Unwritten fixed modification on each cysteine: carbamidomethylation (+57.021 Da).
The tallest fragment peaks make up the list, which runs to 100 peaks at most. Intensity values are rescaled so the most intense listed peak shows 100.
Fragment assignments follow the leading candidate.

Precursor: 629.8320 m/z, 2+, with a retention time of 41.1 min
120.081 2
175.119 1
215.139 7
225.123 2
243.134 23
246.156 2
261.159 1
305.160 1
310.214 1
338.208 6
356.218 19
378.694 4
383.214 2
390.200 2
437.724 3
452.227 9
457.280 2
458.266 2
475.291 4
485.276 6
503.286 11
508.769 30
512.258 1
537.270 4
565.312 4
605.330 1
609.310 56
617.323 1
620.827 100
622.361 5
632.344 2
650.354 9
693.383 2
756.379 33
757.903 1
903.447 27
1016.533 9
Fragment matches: 175.119 y1+ +R, 246.156 y2+ +A, 383.214 y3+ +H, 512.258 y4+ +E, 609.310 y5+ +P, 305.160 y5++, 756.379 y6+ +F, 378.694 y6++, 903.447 y7+ +F, 452.227 y7++, 1016.533 y8+ +L, 508.769 y8++, 565.312 y9++ +L, 243.134 b2+ +EL, 356.218 b3+ +L, 503.286 b4+ +F, 650.354 b5+ +F, 225.123 b2-H2O+, 338.208 b3-H2O+, 485.276 b4-H2O+, 632.344 b5-H2O+, 215.139 a2+, 475.291 a4+, 622.361 a5+, 620.827 p-H2O++, 261.159 int. LF, 120.081 immonium F
Possible sequences: {"ELLFFPEHAR": "99%"}
Mods: none | Formula: C60H87N15O15 | Calculated mass: 1257.6506 Da | Matched intensity: 95% | Bond coverage: 9 of 9 | Precursor neutral mass: 1257.649 Da

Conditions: Recorded for this sample: run type: standard. Ion dissociation was performed by HCD. Origin: chemical peptide synthesis.